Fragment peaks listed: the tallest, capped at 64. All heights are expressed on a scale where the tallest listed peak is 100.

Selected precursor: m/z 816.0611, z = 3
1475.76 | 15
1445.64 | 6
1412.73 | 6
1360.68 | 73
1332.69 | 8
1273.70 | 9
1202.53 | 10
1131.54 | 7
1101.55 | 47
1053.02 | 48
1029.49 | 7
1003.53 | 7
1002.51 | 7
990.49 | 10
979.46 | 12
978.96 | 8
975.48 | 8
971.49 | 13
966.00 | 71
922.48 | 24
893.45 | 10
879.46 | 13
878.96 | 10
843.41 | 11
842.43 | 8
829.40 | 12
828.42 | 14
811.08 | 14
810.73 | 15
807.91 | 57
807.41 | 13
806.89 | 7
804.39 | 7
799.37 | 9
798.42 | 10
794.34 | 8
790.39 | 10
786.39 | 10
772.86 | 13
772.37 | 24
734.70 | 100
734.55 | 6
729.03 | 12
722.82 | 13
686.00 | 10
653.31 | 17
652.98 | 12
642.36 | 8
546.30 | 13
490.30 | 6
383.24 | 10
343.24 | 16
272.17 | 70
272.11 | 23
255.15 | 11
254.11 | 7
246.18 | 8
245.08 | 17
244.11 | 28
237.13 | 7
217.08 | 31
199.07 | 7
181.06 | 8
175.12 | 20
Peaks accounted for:
| m/z | ion |
|---|---|
| 246.18 | y(2) |
| 383.24 | y(3) |
| 546.30 | y(4) |
| 1412.73 | y(12) |
| 878.96 | y(15)(2+) |
| 922.48 | y(16)(2+) |
| 966.00 | y(17)(2+) |
| 1053.02 | y(18)(2+) |
| 1101.55 | y(19)(2+) |
| 734.70 | y(19)(3+) |
| 245.08 | b(2) |
| 722.82 | b(13)(2+) |
| 642.36 | y(5)-NH3 |
| 217.08 | a(2) |
| 879.46 | y(15)(2+) M+1 |
Proposed peptide: DEPC[Propionamide]SSTSRPALEEDVIYHVK [highly likely]
Modified residues: propionamide on C4
Molecular formula: C104H164N28O38S
Monoisotopic mass: 2445.1482 Da
Precursor mass error: +5.4 ppm
Matched intensity: 37%
Bonds covered: 10 of 20
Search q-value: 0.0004
Species: Homo sapiens
Order not fixed by the main ion series: D1-E2, T7-R9, P10-E13, E14-I17, V20-K21

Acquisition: organism=Homo sapiens. Conditions of this sample: material: anti-Flag immunoprecipitate from whole-cell lysate; extract: Flag affinity pull-down, SDS-PAGE gel bands. The peptides come from proteins digested with trypsin. Setup: Q Exactive HF, HCD.